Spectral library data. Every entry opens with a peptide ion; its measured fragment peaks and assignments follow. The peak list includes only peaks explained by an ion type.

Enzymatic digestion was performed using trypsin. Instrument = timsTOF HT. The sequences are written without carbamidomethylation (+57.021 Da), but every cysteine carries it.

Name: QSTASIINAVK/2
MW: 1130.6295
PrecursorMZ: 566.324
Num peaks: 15
370.172 6 b4-H2O
431.262 32 y4
458.187 5 b5-NH3
527.318 8 y5-NH3
544.347 60 y5
570.284 10 b6-H2O
657.432 32 y6
744.462 100 y7
797.409 9 b8-H2O
815.499 46 y8
898.538 19 y9-H2O
916.546 44 y9
967.520 5 b10-H2O
1003.578 6 y10
1131.640 15 p
Estimated confidence: 99%

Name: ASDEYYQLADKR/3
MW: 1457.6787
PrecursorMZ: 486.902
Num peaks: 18
303.219 20 y2
332.110 11 int. SDE
418.245 7 y3
455.192 11 int. YYQ
489.277 38 y4
528.781 29 y8^2
584.300 20 y9-H2O^2
602.365 55 y5
711.269 13 b6-H2O
712.405 20 y6-H2O
713.402 28 y6-NH3
730.421 45 y6
893.486 84 y7
1056.552 11 y8
1185.590 52 y9
1300.623 100 y10
1369.637 19 y11-H2O
1387.652 98 y11
Estimated confidence: 99%